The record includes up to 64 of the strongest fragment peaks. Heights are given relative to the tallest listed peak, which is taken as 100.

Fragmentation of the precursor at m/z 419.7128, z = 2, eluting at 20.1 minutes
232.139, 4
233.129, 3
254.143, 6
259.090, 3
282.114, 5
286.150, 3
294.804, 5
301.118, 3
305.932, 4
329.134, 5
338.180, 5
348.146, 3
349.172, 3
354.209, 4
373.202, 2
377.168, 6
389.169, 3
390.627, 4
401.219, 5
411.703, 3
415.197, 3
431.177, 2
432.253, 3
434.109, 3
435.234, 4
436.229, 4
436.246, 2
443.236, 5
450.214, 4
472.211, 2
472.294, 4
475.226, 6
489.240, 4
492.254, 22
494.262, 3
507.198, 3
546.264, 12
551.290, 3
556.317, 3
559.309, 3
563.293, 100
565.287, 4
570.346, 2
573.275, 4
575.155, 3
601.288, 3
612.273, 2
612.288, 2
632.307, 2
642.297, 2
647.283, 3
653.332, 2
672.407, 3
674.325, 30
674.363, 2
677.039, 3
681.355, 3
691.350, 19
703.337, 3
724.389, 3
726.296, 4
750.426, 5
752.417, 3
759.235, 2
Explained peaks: y2 +YR (338.180); y3 +P (435.234); y4 +G (492.254); y5 +A (563.293); y6 +Q (691.350); y4-NH3 (475.226); y5-NH3 (546.264); y6-NH3 (674.325); b6-NH3 (647.283)
Match: FQAGPYR
Match probability: 0.99
Calculated mass: 837.4133 Da | Intensity explained: 53% | Bonds covered: 5 of 6 | From protein: Type-5 uracil-DNA glycosylase (CCNA_01618, A0A0H3C7W0) | Location: 182-188 | Species: Caulobacter vibrioides | Neutral mass: 837.411 Da | Residues whose order the peaks leave open: Y6-R7

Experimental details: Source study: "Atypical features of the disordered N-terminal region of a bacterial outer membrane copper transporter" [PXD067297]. organism=Caulobacter vibrioides NA1000. Sample conditions: strain: NA1000; medium: PYE. Proteins were cut into peptides with trypsin. The instrument in this experiment was timsTOF Pro.